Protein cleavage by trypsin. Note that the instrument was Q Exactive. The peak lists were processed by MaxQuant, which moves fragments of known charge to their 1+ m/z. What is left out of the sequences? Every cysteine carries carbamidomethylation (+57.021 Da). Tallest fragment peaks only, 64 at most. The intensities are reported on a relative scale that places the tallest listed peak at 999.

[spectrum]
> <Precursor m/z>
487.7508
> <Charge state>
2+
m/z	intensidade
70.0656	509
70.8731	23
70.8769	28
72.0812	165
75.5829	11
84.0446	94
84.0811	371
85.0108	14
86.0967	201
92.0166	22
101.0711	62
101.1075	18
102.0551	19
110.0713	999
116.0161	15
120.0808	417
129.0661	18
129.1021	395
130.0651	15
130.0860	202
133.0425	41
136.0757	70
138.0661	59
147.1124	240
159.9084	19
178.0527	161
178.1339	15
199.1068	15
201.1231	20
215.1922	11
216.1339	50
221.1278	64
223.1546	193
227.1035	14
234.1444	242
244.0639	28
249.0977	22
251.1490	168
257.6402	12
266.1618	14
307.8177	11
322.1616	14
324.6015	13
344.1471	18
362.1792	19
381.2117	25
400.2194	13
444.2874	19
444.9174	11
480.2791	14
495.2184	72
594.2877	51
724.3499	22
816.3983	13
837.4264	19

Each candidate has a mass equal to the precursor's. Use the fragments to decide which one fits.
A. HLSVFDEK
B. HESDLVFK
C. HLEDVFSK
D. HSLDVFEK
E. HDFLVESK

The answer is C.

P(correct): 99%
Marked peaks: 72.08 [imm. V], 84.04 [imm. E-H2O], 84.08 [imm. K-NH3], 86.10 [imm. L/I], 101.11 [imm. K], 102.06 [imm. E], 110.07 [imm. H], 120.08 [imm. F], 129.10 [y1-H2O], 130.09 [y1-NH3], 147.11 [y1], 216.13 [y2-H2O], 223.15 [a2], 234.14 [y2], 251.15 [b2], 344.15 [EDV internal], 362.18 [b3-H2O], 381.21 [y3], 480.28 [y4], 495.22 [b4], 594.29 [b5], 724.35 [y6], 837.43 [y7]